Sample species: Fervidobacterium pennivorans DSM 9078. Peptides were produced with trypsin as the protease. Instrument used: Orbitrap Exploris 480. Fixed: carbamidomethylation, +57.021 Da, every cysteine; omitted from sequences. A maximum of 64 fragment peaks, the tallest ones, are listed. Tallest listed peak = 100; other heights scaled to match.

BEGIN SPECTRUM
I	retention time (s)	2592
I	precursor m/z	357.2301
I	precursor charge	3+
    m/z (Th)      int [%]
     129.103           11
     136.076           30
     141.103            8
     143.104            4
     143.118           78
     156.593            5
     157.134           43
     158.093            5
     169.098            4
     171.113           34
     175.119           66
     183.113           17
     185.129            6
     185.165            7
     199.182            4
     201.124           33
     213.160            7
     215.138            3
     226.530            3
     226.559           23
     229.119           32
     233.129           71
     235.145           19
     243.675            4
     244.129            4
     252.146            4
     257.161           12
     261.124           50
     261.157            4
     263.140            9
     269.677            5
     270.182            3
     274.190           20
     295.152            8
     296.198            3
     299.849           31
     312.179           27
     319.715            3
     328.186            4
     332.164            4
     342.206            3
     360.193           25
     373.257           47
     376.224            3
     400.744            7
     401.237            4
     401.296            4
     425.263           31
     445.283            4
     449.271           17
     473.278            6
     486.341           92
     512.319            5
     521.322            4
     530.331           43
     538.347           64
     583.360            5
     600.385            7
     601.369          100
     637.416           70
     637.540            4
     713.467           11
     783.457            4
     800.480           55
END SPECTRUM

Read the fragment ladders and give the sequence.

Given a precursor m/z of 357.2301 and a charge of 3+, the neutral mass equals 1068.668 Da.

y ladder, starting at 19.018 for water plus a proton, read from the C-terminus:
y1 175.119: +156.101 = R
y2 274.190: +99.071 = V
y3 373.257: +99.067 = V
y4 486.341: +113.084 = L/I
y5 600.385: +114.044 = N
y6 713.467: +113.082 = L/I
Mass difference, last y ion to MH+: 356.21 = a gap (residues unknown)

Combined: [356.21]LNLVVR. These steps give only the mass of each gap. Leu and Ile weigh the same, so both are written L.

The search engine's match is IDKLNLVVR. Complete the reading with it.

- IDK: calculated 356.206, observed 356.21
The peptide's calculated mass is 1068.666 Da.

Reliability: high
Peak annotations:
m/z 158.093: y1-NH3
m/z 175.119: y1
m/z 201.124: a2
m/z 229.119: b2
m/z 243.675: y4^2+
m/z 257.161: y2-NH3
m/z 274.190: y2
m/z 373.257: y3
m/z 486.341: y4
m/z 583.360: y5-NH3
m/z 600.385: y5
m/z 713.467: y6
Apparently also in the isolation window: VAPYVLIHR [z=3] - b2 171.113, y2 312.179, y3 425.263, y4 538.347, y5 637.416, y6 800.480